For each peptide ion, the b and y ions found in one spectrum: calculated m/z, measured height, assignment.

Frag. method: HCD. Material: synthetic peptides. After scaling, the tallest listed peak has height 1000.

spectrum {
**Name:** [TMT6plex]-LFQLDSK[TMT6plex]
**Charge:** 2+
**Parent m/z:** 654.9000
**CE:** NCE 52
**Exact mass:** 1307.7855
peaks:
(343.25, 1000) = b(1), (376.28, 180) = y(1), (463.31, 400) = y(2), (490.32, 330) = b(2), (578.33, 70) = y(3), (618.38, 140) = b(3), (691.42, 40) = y(4), (731.47, 10) = b(4),
(819.48, 10) = y(5), (846.49, 40) = b(5)
}

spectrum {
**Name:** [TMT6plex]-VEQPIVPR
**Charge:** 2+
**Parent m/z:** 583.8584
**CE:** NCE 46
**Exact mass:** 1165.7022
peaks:
(175.12, 180) = y(1), (272.17, 280) = y(2), (329.24, 200) = b(1), (371.24, 50) = y(3), (458.28, 400) = b(2), (484.32, 20) = y(4), (581.38, 150) = y(5), (586.34, 1000) = b(3),
(683.39, 160) = b(4), (709.44, 120) = y(6), (796.48, 160) = b(5), (838.48, 90) = y(7), (895.55, 20) = b(6)
}

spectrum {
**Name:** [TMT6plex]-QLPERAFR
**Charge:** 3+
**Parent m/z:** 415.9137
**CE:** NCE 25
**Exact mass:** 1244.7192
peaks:
(120.08, 60) = immonium F, (175.12, 420) = y(1), (275.17, 570) = y(4)²⁺, (322.19, 90) = y(2), (358.23, 890) = b(1), (388.21, 130) = y(6)²⁺, (393.22, 330) = y(3), (427.26, 250) = b(5)²⁺,
(444.76, 150) = y(7)²⁺, (462.78, 100) = b(6)²⁺, (471.31, 1000) = b(2), (536.31, 380) = b(7)²⁺, (697.41, 270) = b(4), (775.42, 40) = y(6)
}

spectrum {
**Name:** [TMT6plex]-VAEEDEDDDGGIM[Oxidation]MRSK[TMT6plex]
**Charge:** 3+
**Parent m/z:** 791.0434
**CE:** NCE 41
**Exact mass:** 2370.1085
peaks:
(310.21, 70) = y(3)²⁺, (329.24, 1000) = b(1), (375.73, 20) = y(4)²⁺, (376.28, 540) = y(1), (400.28, 700) = b(2), (463.31, 630) = y(2), (529.32, 580) = b(3), (619.41, 50) = y(3),
(658.36, 290) = b(4), (773.39, 590) = b(5), (1017.46, 120) = b(7), (1132.48, 90) = b(8), (1247.51, 80) = b(9), (1304.53, 30) = b(10), (1361.55, 80) = b(11)
}

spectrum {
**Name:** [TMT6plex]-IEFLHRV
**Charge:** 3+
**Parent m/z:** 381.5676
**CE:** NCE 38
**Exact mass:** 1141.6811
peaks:
(206.13, 150) = y(3)²⁺, (262.67, 20) = y(4)²⁺, (274.19, 160) = y(2), (343.25, 570) = b(1), (411.25, 640) = y(3), (472.30, 1000) = b(2), (524.33, 170) = y(4), (619.37, 140) = b(3),
(671.40, 30) = y(5), (800.44, 10) = y(6)
}

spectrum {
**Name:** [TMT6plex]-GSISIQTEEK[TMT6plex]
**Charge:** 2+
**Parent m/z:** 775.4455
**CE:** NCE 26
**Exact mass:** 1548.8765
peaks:
(287.19, 140) = b(1), (374.22, 290) = b(2), (376.28, 880) = y(1), (487.31, 730) = b(3), (505.32, 580) = y(2), (574.34, 520) = b(4), (634.36, 280) = y(3), (687.42, 680) = b(5),
(735.41, 470) = y(4), (815.48, 420) = b(6), (863.47, 710) = y(5), (916.53, 280) = b(7), (976.55, 370) = y(6), (1045.57, 460) = b(8), (1063.58, 1000) = y(7), (1174.62, 620) = b(9),
(1176.67, 190) = y(8), (1263.70, 160) = y(9)
}

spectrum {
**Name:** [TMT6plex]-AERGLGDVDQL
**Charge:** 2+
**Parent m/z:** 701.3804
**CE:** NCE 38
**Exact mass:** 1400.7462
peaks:
(132.10, 20) = y(1), (260.16, 20) = y(2), (301.21, 20) = b(1), (378.73, 10) = b(5)²⁺, (407.24, 10) = b(6)²⁺, (430.25, 30) = b(2), (464.76, 690) = b(7)²⁺, (514.29, 40) = b(8)²⁺,
(571.80, 1000) = b(9)²⁺, (586.35, 20) = b(3), (635.83, 150) = b(10)²⁺, (928.50, 70) = b(7), (972.51, 10) = y(9), (1027.57, 10) = b(8), (1101.55, 10) = y(10), (1142.60, 60) = b(9)
}

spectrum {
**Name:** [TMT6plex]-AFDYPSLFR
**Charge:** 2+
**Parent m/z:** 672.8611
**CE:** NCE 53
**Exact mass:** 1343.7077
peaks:
(175.12, 480) = y(1), (301.21, 350) = b(1), (322.19, 70) = y(2), (435.27, 30) = y(3), (448.28, 150) = b(2), (522.30, 20) = y(4), (563.30, 1000) = b(3), (619.36, 50) = y(5),
(726.37, 130) = b(4), (782.42, 70) = y(6), (823.42, 20) = b(5)
}

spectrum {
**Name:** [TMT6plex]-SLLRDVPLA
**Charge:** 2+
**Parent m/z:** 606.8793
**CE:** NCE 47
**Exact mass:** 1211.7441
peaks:
(203.14, 160) = y(2), (300.19, 220) = y(3), (317.20, 280) = b(1), (350.24, 220) = b(4)²⁺, (407.75, 1000) = b(5)²⁺, (430.29, 610) = b(2), (457.29, 40) = b(6)²⁺, (505.81, 70) = b(7)²⁺,
(543.37, 310) = b(3), (562.36, 20) = b(8)²⁺, (670.39, 20) = y(6), (699.47, 30) = b(4), (783.47, 20) = y(7), (814.50, 80) = b(5), (896.56, 90) = y(8), (913.57, 10) = b(6)
}

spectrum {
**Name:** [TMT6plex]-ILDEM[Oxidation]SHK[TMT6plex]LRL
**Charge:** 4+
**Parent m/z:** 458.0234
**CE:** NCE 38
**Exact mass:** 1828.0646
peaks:
(132.10, 10) = y(1), (288.20, 90) = y(2), (299.21, 170) = y(5)³⁺, (328.22, 60) = y(6)³⁺, (343.25, 850) = b(1), (377.23, 20) = y(7)³⁺, (379.78, 350) = y(4)²⁺, (401.29, 130) = y(3),
(448.31, 490) = y(5)²⁺, (456.34, 420) = b(2), (491.82, 770) = y(6)²⁺, (565.34, 60) = y(7)²⁺, (571.37, 1000) = b(3), (629.86, 20) = y(8)²⁺, (687.37, 30) = y(9)²⁺, (700.41, 290) = b(4),
(743.92, 20) = y(10)²⁺, (847.44, 10) = b(5)
}

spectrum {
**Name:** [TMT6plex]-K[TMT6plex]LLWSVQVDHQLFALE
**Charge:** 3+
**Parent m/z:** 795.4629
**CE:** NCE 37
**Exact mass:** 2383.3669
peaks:
(148.06, 60) = y(1), (261.14, 80) = y(2), (294.22, 50) = b(1)²⁺, (350.76, 110) = b(2)²⁺, (407.30, 160) = b(3)²⁺, (500.34, 100) = b(4)²⁺, (543.86, 180) = b(5)²⁺, (587.43, 40) = b(1),
(593.39, 190) = b(6)²⁺, (657.42, 380) = b(7)²⁺, (700.51, 30) = b(2), (706.96, 160) = b(8)²⁺, (764.47, 1000) = b(9)²⁺, (813.60, 60) = b(3), (833.00, 190) = b(10)²⁺, (897.03, 50) = b(11)²⁺,
(953.57, 50) = b(12)²⁺, (999.68, 30) = b(4), (1086.71, 30) = b(5), (1313.83, 30) = b(7)
}

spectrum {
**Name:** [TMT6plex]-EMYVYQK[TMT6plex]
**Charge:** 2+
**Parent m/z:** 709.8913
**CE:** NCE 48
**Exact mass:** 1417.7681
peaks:
(359.21, 1000) = b(1), (376.28, 200) = y(1), (490.25, 740) = b(2), (504.33, 90) = y(2), (653.32, 450) = b(3), (667.40, 90) = y(3), (752.39, 100) = b(4), (766.47, 20) = y(4),
(915.45, 20) = b(5)
}

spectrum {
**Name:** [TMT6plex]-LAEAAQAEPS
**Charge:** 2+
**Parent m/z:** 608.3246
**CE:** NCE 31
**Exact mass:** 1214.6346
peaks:
(106.05, 20) = y(1), (203.10, 1000) = y(2), (343.25, 20) = b(1), (414.29, 30) = b(2), (543.33, 80) = b(3), (614.37, 240) = b(4), (685.41, 200) = b(5), (813.47, 180) = b(6),
(884.50, 180) = b(7), (1013.55, 500) = b(8)
}